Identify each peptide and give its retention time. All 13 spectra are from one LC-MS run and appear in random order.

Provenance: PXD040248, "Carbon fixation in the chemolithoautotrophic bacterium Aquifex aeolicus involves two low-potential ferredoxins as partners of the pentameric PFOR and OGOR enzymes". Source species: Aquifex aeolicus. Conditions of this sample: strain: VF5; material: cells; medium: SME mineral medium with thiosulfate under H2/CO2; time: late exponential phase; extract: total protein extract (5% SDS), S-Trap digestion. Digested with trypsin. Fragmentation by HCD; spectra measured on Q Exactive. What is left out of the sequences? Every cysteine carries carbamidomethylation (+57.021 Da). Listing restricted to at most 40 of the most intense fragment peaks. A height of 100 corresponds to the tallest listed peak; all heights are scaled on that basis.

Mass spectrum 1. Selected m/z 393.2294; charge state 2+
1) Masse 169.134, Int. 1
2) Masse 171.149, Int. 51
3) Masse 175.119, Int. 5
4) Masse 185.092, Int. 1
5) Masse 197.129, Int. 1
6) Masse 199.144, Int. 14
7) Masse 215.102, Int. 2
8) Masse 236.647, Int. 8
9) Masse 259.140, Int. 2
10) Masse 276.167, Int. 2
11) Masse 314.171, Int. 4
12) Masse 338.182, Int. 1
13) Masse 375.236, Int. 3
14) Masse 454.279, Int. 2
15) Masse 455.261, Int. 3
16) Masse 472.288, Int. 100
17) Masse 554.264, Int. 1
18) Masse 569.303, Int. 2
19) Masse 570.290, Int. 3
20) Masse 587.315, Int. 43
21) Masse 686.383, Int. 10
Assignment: VVDPVTR
Certainty: very high
Competing matches: none
Assigned peaks: y4+ = 472.288, a2+ = 171.149, y5+ = 587.315, b2+ = 199.144, y6+ = 686.383, y4++ = 236.647, y1+ = 175.119, b3+ = 314.171, y3+ = 375.236, y4-NH3+ = 455.261, y5-NH3+ = 570.290, y2-NH3+ = 259.140, y2+ = 276.167, internal VD = 215.102, y5-H2O+ = 569.303, y4-H2O+ = 454.279, internal PV = 197.129, internal PV-CO = 169.134
Elution time: 34.8 minutes

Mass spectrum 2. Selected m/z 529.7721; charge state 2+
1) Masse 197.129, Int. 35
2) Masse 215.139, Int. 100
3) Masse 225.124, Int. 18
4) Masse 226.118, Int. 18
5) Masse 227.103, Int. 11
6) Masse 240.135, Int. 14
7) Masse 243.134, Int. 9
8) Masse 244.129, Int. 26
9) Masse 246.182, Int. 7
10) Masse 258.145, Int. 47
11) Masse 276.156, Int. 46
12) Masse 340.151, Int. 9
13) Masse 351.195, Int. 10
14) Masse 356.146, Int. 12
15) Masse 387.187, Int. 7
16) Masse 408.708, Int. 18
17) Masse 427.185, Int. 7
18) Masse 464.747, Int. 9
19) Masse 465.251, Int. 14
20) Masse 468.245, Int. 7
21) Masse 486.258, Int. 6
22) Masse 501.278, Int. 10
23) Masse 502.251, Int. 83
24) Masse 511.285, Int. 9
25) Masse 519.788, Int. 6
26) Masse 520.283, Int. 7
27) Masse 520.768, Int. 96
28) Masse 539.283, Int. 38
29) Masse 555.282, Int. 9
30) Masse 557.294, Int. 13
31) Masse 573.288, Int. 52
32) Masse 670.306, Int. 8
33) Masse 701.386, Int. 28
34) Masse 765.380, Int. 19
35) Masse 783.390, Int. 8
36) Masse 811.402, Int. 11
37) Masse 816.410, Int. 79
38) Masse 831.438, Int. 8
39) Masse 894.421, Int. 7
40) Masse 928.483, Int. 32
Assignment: EIDKAPEEK
Certainty: very high
Competing matches: none
Assigned peaks: a2+ = 215.139, prec-H2O++ = 520.768, y4+ = 502.251, y7+ = 816.410, y5+ = 573.288, y2-H2O+ = 258.145, y2+ = 276.156, b5-H2O+ = 539.283, y6+ = 701.386, internal DK = 244.129, b7-H2O+ = 765.380, b2-H2O+ = 225.124, y7++ = 408.708, y8++ = 465.251, b5+ = 557.294, internal PEE = 356.146, internal PE = 227.103, y6++ = 351.195, b2+ = 243.134, b3-H2O+ = 340.151, y5-H2O+ = 555.282, b7+ = 783.390, internal APEE = 427.185, b4-H2O+ = 468.245, b8-H2O+ = 894.421, y3-H2O+ = 387.187, b4+ = 486.258
Elution time: 16.2 minutes

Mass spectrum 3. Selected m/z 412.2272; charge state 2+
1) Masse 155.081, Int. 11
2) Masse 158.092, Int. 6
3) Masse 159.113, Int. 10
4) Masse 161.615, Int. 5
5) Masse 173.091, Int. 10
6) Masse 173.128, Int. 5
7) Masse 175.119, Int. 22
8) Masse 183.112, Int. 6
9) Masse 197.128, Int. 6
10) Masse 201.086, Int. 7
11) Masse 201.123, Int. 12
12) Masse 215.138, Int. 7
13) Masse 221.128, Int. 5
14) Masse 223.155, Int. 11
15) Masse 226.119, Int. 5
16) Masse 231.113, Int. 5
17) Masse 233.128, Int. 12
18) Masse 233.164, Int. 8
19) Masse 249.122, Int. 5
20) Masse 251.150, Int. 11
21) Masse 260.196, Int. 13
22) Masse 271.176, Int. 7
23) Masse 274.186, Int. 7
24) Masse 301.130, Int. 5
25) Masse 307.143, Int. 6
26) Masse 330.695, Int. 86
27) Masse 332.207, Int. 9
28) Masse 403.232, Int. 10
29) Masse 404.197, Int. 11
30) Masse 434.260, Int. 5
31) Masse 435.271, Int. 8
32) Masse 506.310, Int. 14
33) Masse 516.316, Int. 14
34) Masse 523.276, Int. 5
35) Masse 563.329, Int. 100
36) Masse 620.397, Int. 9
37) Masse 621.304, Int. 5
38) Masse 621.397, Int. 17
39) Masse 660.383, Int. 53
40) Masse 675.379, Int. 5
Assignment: YPGAFLR
Certainty: very high
Competing matches: none
Assigned peaks: y5+ = 563.329, y6++ = 330.695, y6+ = 660.383, y1+ = 175.119, y4+ = 506.310, a2+ = 233.128, internal PG = 155.081, y3+ = 435.271, y2-NH3+ = 271.176, y1-NH3+ = 158.092, internal PGA = 226.119
Elution time: 76.6 minutes

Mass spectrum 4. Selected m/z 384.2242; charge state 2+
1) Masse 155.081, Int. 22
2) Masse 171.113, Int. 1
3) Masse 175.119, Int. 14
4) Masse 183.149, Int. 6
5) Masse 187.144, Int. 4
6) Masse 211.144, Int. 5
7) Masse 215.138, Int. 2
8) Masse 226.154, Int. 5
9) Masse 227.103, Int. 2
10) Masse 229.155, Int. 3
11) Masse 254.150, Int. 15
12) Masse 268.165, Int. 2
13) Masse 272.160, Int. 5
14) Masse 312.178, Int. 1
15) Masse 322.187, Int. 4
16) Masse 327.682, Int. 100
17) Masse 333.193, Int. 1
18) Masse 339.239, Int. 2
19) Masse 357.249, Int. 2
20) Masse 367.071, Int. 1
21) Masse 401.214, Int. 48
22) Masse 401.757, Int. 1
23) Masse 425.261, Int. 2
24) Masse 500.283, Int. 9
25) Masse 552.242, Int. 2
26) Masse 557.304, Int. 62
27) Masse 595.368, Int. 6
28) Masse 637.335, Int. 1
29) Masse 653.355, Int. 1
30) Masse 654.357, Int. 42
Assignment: IPGVPER
Certainty: very high
Competing matches: none
Assigned peaks: y6++ = 327.682, y5+ = 557.304, y3+ = 401.214, y6+ = 654.357, internal PG = 155.081, internal PGV = 254.150, y1+ = 175.119, y4+ = 500.283, a2+ = 183.149, b2+ = 211.144, b3+ = 268.165, internal PE = 227.103, y6-NH3+ = 637.335
Elution time: 51.1 minutes

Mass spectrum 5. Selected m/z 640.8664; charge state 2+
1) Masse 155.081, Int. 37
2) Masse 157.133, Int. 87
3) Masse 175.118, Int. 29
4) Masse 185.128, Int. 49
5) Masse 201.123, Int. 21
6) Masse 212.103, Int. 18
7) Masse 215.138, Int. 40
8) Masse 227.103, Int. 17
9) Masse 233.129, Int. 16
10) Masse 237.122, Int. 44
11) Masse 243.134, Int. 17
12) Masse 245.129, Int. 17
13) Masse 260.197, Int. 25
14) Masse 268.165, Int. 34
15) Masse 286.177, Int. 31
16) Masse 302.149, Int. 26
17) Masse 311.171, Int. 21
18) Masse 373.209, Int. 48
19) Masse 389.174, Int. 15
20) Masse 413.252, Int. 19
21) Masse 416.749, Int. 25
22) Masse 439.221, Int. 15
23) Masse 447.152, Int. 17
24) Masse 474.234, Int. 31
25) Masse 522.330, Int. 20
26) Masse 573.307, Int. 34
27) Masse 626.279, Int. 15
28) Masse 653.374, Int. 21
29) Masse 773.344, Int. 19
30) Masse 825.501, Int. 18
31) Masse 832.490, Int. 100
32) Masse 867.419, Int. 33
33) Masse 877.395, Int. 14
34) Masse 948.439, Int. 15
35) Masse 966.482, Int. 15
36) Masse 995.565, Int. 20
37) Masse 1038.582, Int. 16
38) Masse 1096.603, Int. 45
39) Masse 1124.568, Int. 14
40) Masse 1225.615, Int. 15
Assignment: AITYPNVYVLK
Certainty: very high
Competing matches: none
Assigned peaks: y7+ = 832.490, a2+ = 157.133, b2+ = 185.128, y9+ = 1096.603, b3-H2O+ = 268.165, b3+ = 286.177, internal YPNV = 474.234, y2+ = 260.197, y7++ = 416.749, internal PNV = 311.171, y8+ = 995.565, y4+ = 522.330
Elution time: 115.9 minutes

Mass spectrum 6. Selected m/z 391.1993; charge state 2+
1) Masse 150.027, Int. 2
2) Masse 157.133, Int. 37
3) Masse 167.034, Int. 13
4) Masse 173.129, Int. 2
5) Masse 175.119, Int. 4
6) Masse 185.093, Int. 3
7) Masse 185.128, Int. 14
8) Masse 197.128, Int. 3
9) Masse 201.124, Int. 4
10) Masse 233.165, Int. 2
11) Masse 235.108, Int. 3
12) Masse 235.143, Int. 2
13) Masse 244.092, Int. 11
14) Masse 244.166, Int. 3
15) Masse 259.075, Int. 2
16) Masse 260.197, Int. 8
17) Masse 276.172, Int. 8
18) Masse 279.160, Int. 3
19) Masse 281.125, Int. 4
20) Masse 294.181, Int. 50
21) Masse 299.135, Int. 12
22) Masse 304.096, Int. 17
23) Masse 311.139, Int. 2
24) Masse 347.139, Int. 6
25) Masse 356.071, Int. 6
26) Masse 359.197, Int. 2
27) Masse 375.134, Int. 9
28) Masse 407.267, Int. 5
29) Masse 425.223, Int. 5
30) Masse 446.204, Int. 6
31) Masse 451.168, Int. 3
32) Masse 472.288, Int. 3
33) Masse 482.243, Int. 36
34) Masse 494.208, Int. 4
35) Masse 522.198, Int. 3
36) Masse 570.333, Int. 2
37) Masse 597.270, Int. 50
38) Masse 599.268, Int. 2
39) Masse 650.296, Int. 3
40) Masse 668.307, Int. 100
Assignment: IADGMFK
Certainty: very high
Competing matches: none
Assigned peaks: y6+ = 668.307, y5+ = 597.270, y2+ = 294.181, a2+ = 157.133, y4+ = 482.243, internal DGM = 304.096, b2+ = 185.128, y5++ = 299.135, internal ADG = 244.092, internal ADGM = 375.134, y2-H2O+ = 276.172, y3+ = 425.223, y6-H2O+ = 650.296
Elution time: 61.5 minutes

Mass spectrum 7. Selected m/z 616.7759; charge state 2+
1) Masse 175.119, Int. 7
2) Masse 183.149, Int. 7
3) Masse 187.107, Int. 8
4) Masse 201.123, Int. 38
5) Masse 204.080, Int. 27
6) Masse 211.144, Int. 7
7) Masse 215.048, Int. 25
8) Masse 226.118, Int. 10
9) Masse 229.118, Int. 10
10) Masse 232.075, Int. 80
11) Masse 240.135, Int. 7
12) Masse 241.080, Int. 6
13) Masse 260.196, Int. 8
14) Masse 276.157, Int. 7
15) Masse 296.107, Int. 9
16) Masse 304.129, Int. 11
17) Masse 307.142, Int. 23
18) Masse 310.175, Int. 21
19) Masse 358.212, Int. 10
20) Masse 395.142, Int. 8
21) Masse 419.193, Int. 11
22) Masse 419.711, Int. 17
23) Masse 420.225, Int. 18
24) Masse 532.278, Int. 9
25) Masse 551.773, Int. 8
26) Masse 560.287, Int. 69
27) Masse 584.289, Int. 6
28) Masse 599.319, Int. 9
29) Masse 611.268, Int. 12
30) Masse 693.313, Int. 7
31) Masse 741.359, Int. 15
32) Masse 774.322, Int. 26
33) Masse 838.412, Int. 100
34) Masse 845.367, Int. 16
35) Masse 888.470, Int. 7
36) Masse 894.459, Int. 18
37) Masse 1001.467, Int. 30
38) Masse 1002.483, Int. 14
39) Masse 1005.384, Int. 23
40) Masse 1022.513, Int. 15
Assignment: ACYPSAYLCK
Certainty: very high
Competing matches: none
Assigned peaks: y7+ = 838.412, b2+ = 232.075, y8+ = 1001.467, a2+ = 204.080, y2+ = 307.142, y3+ = 420.225, y7++ = 419.711, y6+ = 741.359, internal YPSA = 419.193, internal PSAYL = 532.278, b3+ = 395.142
Elution time: 75.2 minutes

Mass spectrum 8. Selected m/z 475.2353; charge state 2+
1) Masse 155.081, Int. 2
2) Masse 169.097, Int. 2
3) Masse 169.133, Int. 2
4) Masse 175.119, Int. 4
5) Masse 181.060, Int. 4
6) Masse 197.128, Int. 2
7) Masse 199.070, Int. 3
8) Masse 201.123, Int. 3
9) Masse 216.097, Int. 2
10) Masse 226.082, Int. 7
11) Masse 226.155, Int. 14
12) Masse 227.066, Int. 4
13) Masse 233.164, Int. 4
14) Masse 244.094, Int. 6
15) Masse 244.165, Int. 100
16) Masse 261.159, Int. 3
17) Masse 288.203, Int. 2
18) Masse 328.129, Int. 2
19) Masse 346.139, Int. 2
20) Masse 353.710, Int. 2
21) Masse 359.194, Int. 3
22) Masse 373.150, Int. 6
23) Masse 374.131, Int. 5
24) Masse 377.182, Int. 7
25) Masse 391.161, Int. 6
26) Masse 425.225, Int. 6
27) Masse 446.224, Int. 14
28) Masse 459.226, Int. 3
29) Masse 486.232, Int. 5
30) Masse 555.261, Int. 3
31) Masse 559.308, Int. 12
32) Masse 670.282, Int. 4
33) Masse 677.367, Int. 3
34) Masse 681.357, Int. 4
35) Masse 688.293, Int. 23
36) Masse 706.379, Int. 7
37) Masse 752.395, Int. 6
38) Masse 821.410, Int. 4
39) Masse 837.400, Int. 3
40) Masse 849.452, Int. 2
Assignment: QDFLSDPK
Certainty: very high
Competing matches: none
Assigned peaks: y2+ = 244.165, b6-H2O+ = 688.293, y4+ = 446.224, y2-H2O+ = 226.155, y5+ = 559.308, b2-H2O+ = 226.082, y6+ = 706.379, b2+ = 244.094, b3+ = 391.161, b3-H2O+ = 373.150, b3-NH3+ = 374.131, b4-H2O+ = 486.232, internal FL-CO = 233.164, y7+ = 821.410, b2-NH3+ = 227.066, y3+ = 359.194, internal FL = 261.159, internal LS = 201.123, a2+ = 216.097
Elution time: 59.8 minutes

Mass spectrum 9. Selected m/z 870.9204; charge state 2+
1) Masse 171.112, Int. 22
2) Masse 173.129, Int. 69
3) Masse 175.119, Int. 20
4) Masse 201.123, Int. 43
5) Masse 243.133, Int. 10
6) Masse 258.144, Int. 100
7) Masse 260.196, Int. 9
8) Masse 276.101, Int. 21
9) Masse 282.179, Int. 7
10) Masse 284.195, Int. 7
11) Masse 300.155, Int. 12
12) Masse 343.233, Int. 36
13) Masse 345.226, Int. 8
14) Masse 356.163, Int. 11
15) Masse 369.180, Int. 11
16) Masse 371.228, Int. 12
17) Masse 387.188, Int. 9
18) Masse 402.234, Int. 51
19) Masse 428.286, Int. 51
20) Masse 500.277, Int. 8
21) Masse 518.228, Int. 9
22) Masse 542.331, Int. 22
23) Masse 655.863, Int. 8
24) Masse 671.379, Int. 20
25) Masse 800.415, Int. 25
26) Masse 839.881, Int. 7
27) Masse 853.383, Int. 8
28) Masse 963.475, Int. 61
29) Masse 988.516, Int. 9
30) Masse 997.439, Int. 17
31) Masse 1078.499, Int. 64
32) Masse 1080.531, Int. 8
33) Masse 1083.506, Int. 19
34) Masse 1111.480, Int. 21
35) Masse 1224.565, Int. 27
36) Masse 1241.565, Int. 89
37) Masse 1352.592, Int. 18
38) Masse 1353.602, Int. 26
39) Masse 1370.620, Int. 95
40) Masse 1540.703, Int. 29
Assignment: SLGIEYDYEENPALK
Certainty: very high
Competing matches: none
Assigned peaks: b3+ = 258.144, y11+ = 1370.620, y10+ = 1241.565, a2+ = 173.129, y9+ = 1078.499, y8+ = 963.475, y4+ = 428.286, b2+ = 201.123, a4+ = 343.233, y13+ = 1540.703, y11-H2O+ 13C = 1353.602, y7+ = 800.415, internal LG = 171.112, y5+ = 542.331, y6+ = 671.379, y11-H2O+ = 1352.592, internal GIE = 300.155, b4+ = 371.228, internal IE = 243.133, y2+ = 260.196, b5+ = 500.277, internal LGI = 284.195, internal PAL = 282.179
Elution time: 116.4 minutes

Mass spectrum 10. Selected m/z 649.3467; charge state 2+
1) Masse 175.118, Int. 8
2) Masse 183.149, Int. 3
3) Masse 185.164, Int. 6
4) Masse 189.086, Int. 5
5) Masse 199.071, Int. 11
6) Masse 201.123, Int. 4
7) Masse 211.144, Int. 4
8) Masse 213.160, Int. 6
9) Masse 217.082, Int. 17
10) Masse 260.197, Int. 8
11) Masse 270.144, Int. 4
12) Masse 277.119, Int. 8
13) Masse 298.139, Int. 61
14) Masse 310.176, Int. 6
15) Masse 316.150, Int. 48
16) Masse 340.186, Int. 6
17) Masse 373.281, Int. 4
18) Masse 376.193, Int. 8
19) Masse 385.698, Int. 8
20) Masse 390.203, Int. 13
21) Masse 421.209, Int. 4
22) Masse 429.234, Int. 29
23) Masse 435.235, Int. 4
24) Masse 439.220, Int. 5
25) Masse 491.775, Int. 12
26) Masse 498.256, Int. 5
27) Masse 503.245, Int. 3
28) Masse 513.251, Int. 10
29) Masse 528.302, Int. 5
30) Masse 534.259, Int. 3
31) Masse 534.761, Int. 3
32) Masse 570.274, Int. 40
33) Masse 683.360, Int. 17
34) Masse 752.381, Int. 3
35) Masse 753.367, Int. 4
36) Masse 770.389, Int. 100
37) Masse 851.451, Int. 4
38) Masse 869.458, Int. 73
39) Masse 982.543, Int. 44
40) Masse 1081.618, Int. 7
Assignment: DTVLVSIGHSNR
Certainty: very high
Competing matches: none
Assigned peaks: y7+ = 770.389, y8+ = 869.458, b3-H2O+ = 298.139, b3+ = 316.150, y9+ = 982.543, y5+ = 570.274, b4+ = 429.234, b2+ = 217.082, y6+ = 683.360, y9++ = 491.775, b2-H2O+ = 199.071, y4+ = 513.251, y7++ = 385.698, y3+ = 376.193, y1+ = 175.118, y10+ = 1081.618, internal VL = 213.160, internal VL-CO = 185.164, a2+ = 189.086, b5+ = 528.302, y8-H2O+ = 851.451, y8++ = 435.235, internal TV = 201.123, y7-NH3+ = 753.367, y7-H2O+ = 752.381
Elution time: 64.3 minutes

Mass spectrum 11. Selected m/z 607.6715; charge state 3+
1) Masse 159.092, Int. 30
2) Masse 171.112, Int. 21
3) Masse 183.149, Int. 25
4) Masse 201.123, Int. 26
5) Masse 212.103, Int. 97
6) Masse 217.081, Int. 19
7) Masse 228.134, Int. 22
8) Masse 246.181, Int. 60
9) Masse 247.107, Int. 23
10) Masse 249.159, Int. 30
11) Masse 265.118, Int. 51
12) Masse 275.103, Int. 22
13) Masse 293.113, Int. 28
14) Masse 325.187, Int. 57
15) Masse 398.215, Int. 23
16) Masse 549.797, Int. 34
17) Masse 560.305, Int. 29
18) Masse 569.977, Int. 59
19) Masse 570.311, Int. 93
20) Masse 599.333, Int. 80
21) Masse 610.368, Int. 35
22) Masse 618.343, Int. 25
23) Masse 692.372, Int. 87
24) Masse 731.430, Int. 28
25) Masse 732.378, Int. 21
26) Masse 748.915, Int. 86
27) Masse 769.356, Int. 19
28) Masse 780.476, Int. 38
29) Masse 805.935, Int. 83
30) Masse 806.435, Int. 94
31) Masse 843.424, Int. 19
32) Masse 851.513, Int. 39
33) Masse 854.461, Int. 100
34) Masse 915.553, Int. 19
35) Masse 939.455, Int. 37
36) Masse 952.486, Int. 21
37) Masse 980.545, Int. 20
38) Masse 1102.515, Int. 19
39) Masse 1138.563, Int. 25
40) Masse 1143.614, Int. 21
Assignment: IPNLWVVRPADANEVK
Certainty: very high
Competing matches: none
Assigned peaks: y15++ = 854.461, internal PN = 212.103, y14++ 13C = 806.435, y15+++ 13C = 570.311, y12++ = 692.372, y13++ = 748.915, y14++ = 805.935, y11++ = 599.333, y2+ = 246.181, y15+++ = 569.977, b3+ = 325.187, y10++ = 549.797, immonium W = 159.092, y5+ = 560.305, a2+ = 183.149, internal NL = 228.134, y8+ = 843.424
Elution time: 116.5 minutes

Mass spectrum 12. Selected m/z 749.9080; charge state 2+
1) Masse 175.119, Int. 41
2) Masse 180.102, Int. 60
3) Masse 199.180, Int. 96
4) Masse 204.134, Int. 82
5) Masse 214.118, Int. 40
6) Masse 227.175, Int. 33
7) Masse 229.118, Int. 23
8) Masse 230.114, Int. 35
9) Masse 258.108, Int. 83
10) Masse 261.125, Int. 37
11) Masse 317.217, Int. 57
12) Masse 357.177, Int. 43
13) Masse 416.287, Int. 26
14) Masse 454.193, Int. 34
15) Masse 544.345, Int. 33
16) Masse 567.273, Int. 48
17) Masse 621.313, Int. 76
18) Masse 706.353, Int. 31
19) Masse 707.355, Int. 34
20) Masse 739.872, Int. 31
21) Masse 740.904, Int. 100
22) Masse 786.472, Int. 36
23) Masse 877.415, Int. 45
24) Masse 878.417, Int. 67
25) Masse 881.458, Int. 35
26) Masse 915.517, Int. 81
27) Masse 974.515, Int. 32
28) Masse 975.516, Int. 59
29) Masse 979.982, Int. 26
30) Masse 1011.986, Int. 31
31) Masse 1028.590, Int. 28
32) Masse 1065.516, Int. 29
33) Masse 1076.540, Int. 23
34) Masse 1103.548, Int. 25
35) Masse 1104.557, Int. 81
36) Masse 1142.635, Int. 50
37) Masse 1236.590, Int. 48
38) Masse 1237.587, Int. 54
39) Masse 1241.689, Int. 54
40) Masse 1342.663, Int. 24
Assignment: QEVNLEEIQVIGK
Certainty: very high
Competing matches: none
Assigned peaks: prec-H2O++ = 740.904, b2+ = 258.108, y2+ = 204.134, y8+ = 915.517, y3+ = 317.217, y10+ = 1142.635, b5-NH3+ = 567.273, b3+ = 357.177, internal VN = 214.118, y7+ = 786.472, a2+ = 230.114, b4-NH3+ = 454.193, y5+ = 544.345, b9-H2O+ = 1065.516, y9+ = 1028.590, y4+ = 416.287, internal EV = 229.118
Elution time: 118.3 minutes

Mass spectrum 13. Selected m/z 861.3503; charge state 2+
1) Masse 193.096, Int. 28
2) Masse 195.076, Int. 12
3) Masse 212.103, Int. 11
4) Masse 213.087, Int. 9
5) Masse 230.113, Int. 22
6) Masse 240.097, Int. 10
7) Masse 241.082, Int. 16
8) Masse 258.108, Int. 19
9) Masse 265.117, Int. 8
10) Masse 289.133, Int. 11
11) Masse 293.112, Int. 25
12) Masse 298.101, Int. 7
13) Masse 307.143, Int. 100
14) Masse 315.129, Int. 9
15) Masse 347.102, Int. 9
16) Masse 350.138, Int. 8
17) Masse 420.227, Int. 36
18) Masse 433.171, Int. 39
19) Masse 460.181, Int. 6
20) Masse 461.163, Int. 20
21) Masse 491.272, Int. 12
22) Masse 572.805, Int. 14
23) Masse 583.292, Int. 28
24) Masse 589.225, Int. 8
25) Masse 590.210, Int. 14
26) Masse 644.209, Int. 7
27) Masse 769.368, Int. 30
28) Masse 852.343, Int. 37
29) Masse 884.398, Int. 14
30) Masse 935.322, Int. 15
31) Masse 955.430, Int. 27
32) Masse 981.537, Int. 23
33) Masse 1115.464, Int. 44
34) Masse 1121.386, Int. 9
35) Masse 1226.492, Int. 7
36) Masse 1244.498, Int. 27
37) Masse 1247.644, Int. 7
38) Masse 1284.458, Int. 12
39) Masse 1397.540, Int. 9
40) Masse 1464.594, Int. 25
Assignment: QEGYECADWYICK
Certainty: very high
Competing matches: none
Assigned peaks: y2+ = 307.143, y8+ = 1115.464, prec-H2O++ = 852.343, y3+ = 420.227, y5+ = 769.368, y4+ = 583.292, y7+ = 955.430, y9+ = 1244.498, internal YE = 293.112, y11+ = 1464.594, a2+ = 230.113, b4-NH3+ = 461.163, b2+ = 258.108, b2-NH3+ = 241.082, b8-H2O+ = 935.322, y6+ = 884.398, b5-NH3+ = 590.210, b10-H2O+ = 1284.458, y2-H2O+ = 289.133, b2-H2O+ = 240.097, internal CAD = 347.102, b9-H2O+ = 1121.386, b3+ = 315.129, b11-H2O+ = 1397.540, internal YE-CO = 265.117, b5-H2O+ = 589.225, b3-NH3+ = 298.101, y9-H2O+ = 1226.492, b4-H2O+ = 460.181
Elution time: 107.5 minutes